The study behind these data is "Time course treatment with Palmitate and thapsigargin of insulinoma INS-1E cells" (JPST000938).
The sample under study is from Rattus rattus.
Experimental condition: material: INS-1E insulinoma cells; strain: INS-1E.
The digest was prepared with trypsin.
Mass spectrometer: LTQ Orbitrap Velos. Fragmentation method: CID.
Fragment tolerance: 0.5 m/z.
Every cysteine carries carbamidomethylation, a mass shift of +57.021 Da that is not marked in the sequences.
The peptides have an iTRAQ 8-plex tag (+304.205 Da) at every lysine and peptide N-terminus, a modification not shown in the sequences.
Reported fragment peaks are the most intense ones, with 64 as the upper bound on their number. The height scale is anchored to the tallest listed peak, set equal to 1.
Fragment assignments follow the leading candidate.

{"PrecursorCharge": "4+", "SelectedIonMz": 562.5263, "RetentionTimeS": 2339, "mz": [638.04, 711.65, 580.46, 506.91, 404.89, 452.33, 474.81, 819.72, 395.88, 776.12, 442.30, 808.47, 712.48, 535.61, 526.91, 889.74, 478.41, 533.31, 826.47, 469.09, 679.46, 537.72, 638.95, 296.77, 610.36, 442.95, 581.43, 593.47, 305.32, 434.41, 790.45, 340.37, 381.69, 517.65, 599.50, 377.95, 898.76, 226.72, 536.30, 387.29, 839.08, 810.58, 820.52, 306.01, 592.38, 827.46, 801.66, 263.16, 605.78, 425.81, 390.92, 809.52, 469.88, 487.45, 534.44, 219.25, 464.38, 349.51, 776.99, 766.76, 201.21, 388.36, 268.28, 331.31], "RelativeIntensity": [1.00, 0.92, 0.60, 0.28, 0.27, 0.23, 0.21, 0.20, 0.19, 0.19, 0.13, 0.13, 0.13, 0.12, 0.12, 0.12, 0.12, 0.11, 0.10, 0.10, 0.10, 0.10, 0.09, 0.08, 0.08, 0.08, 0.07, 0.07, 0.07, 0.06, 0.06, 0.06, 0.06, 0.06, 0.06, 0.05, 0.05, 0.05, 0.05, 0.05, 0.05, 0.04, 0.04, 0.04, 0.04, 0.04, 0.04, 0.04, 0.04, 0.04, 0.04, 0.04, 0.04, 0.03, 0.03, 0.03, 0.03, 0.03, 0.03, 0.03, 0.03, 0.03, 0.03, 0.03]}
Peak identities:
- y4++, 442.30
- b1, 452.33
- y8+++, 474.81
- b6-H2O++, 478.41
- y5++, 506.91
- y6++, 580.46
- b3-H2O, 592.38
- b3, 610.36
- y7++, 638.04
- b4-H2O, 679.46
- y8++, 711.65
- y9++, 776.12
- b5-H2O, 808.47
- b5-H2O M+1, 809.52
- y10++, 819.72
- b5, 826.47
- b5 M+1, 827.46
Sequence: M[Oxidation]TGSEFDFEEM[Oxidation]KR
Assignment confidence: confident
Modifications: oxidation on M1 and oxidation on M11
Molecular formula: C82[13C]14H151N23[15N]2O32S2
Calculated mass: 2246.0809 Da
Precursor mass error: -2.1 ppm
Cleavages seen: 8 of 12
Observed mass: 2246.076 Da